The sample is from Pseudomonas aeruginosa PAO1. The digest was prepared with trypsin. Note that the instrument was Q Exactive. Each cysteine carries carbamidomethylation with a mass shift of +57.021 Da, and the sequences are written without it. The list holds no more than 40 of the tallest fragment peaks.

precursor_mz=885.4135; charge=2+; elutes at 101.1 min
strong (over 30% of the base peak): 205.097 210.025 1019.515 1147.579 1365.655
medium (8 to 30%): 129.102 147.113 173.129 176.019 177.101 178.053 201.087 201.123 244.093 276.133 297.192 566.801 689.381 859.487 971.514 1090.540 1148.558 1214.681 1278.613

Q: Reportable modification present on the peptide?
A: No, nothing to report.

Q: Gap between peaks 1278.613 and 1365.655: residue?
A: It works out to 87.042, which fits serine (S) (residue mass 87.032).

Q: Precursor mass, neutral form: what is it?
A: From (m/z − 1.00728) × 2 we get 1768.812 Da.

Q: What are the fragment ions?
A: y1 = 147.11, y6 = 689.38, y8 = 859.49, y9 = 1019.52, y11 = 1147.58, y12 = 1278.61, y13 = 1365.66, b2 = 205.10, b3 = 276.13, y1-H2O = 129.10, y2-NH3 = 201.12, a2 = 177.10, int(AE) = 201.09

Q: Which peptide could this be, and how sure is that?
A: {"GFAESMGACGLQLETAK": "99%"}

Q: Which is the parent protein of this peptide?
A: Probable acetyltransferase (PA0483, Q9I635), residues 104 to 120.

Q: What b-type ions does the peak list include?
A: b2 and b3.